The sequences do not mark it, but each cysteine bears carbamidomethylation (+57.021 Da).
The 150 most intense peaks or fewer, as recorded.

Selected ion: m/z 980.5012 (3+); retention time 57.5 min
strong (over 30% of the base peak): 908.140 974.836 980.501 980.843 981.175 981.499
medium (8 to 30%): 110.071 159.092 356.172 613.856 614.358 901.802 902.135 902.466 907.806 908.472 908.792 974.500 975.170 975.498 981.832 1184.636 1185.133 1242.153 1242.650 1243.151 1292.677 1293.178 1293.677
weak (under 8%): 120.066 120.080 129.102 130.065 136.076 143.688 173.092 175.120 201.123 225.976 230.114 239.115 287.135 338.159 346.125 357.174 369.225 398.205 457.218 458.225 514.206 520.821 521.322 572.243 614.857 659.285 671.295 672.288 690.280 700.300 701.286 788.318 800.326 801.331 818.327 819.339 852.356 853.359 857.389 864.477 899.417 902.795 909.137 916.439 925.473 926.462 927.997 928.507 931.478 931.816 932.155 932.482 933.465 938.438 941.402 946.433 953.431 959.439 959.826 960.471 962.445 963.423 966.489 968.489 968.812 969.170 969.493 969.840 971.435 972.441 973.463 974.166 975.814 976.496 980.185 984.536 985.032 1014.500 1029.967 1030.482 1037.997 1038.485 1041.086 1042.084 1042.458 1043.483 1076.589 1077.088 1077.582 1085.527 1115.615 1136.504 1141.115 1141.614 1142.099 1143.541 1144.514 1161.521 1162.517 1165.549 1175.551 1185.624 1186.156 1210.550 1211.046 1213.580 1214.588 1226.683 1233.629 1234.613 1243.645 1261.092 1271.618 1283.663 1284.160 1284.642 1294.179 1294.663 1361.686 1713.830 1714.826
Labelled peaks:
175.120  y1 +R
369.225  y3 +PP
520.821  y9 2+
1226.683  y11 +GE
613.856  y11 2+
927.997  y17 2+
984.536  y18 2+ +L
1041.086  y19 2+ +L
1076.589  y20 2+ +A
1141.115  y21 2+ +E
1184.636  y22 2+ +S
1242.153  y23 2+ +N[Deamidated]
1292.677  y24 2+ +T
907.806  y25 3+ +H
931.478  y26 3+ +A
356.172  b3 +FAH
457.218  b4 +T
572.243  b5 +N[Deamidated]
659.285  b6 +S
788.318  b7 +E
972.441  b9 +AL
1085.527  b10 +L
1213.580  b11 +Q
1713.830  b16
1233.629  y23-NH3 2+
1283.663  y24-H2O 2+
338.159  b3-H2O
974.500  parent-H2O 3+
980.501  parent 3+
239.115  HT internal
110.071  immonium H
120.080  immonium F
357.174  b3 iso1
458.225  b4 iso1
521.322  y9 2+ iso1
614.358  y11 2+ iso1
614.857  y11 2+ iso2
908.140  y25 3+ iso1
908.472  y25 3+ iso2
928.507  y17 2+ iso1
931.816  y26 3+ iso1
932.155  y26 3+ iso2
932.482  y26 3+ iso3
974.836  parent-H2O 3+ iso1
975.170  parent-H2O 3+ iso2
975.498  parent-H2O 3+ iso3
980.843  parent 3+ iso1
981.175  parent 3+ iso2
985.032  y18 2+ iso1
1077.088  y20 2+ iso1
1077.582  y20 2+ iso2
1141.614  y21 2+ iso1
1185.133  y22 2+ iso1
1214.588  b11 iso1
1242.650  y23 2+ iso1
1243.151  y23 2+ iso2
1243.645  y23 2+ iso3
1284.160  y24-H2O 2+ iso1
1293.178  y24 2+ iso1
1293.677  y24 2+ iso2
1294.179  y24 2+ iso3
1714.826  b16 iso1
Peptide: FAHTN[Deamidated]SEALLQSQGIDGEGVVLFRPPR
Certainty: almost certain
Alternatives: nothing close
Modifications: deamidation on N5
Calculated monoisotopic mass: 2938.4937 Da
Error: -4.1 ppm
Intensity explained: 70%
Bonds covered: 15 of 26
Order taken from the database: S12-D16, G17-E18, G19-R24

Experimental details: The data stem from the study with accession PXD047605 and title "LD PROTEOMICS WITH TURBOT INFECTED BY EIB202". This sample is of Scophthalmus maximus origin. Experimental condition: material: liver lipid droplets; time: 48 hours post-injection; treatment: PBS injection (control). The digesting enzyme was trypsin. Instrument: Q Exactive HF (fragmentation by HCD).